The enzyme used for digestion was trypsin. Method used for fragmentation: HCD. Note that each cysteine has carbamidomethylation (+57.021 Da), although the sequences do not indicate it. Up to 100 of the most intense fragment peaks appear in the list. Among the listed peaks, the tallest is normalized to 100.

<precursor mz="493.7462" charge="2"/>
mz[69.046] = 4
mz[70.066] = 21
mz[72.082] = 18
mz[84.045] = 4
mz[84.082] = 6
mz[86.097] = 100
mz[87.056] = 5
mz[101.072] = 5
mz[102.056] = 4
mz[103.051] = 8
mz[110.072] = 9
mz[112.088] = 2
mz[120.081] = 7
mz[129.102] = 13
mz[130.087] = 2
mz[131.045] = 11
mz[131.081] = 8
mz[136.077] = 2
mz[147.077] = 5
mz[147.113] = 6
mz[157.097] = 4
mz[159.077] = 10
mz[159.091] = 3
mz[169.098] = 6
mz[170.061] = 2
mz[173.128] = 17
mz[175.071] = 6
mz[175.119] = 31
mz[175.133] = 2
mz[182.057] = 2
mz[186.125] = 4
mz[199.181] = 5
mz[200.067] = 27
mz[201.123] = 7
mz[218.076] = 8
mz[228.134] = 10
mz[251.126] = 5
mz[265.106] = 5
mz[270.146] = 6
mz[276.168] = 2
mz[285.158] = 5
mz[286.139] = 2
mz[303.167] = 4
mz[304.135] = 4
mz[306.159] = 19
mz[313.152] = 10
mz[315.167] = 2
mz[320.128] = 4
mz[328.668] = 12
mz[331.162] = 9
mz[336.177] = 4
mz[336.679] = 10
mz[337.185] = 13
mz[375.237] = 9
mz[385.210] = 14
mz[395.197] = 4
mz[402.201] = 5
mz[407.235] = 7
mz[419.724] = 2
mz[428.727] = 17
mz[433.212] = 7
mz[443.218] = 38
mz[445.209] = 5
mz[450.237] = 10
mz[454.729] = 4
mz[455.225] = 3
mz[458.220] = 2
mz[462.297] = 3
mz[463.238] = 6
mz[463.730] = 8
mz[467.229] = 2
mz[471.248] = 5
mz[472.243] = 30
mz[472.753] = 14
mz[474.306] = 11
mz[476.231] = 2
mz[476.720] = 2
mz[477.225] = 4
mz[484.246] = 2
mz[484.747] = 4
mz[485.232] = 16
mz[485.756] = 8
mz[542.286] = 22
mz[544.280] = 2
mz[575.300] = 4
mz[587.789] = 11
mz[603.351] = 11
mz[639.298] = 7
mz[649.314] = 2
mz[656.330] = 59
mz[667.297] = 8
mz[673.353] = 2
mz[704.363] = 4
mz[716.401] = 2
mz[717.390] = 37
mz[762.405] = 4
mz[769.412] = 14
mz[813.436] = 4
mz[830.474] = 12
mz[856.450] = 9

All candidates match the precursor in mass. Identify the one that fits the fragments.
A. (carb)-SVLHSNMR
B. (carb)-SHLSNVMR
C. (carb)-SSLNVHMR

C. Matched b and y ions per candidate: 5 for A, 5 for B and 13 for C.

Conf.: 0.99
Annotated peaks:
- immonium V, 72.082
- immonium L/I, 86.097
- immonium N, 87.056
- a(1), 103.051
- immonium H, 110.072
- immonium R-NH3, 112.088
- b(1), 131.045
- internal-SL-CO, 173.128
- y(1), 175.119
- b(2)-H2O, 200.067
- internal-SL, 201.123
- b(2), 218.076
- internal-LN, 228.134
- a(3), 303.167
- y(2), 306.159
- b(3)-H2O, 313.152
- internal-SLN, 315.167
- y(5)²⁺, 328.668
- b(3), 331.162
- y(6)²⁺, 385.210
- y(7)-H2O²⁺, 419.724
- y(7)²⁺, 428.727
- y(3), 443.218
- precursor-NH3²⁺, 485.232
- y(4), 542.286
- y(5)-NH3, 639.298
- y(5), 656.330
- y(6), 769.412
- y(7), 856.450